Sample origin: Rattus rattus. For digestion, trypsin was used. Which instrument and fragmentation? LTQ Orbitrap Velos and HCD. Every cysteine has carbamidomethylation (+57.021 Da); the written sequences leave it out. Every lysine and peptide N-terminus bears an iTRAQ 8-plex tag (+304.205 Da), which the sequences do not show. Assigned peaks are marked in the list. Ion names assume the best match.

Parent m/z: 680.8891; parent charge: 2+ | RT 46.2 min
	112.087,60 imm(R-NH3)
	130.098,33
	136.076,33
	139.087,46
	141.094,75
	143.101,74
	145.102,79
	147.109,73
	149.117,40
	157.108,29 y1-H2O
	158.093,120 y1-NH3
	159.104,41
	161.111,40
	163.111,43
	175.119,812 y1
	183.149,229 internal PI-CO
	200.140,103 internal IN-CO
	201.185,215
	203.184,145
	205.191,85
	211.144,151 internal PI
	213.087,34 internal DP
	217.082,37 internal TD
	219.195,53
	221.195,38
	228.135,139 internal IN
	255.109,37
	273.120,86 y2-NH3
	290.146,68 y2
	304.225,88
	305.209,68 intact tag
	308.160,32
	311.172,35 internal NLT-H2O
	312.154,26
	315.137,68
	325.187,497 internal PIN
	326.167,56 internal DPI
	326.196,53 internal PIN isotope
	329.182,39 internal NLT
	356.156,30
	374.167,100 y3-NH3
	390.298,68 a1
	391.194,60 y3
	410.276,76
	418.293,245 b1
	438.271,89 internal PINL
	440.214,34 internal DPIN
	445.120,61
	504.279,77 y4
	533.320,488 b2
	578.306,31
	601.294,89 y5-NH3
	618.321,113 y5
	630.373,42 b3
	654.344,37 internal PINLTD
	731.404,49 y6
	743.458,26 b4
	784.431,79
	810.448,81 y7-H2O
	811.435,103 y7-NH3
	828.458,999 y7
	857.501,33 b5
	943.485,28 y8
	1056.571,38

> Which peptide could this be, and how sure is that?
LDPINLTDR (secure, 99%)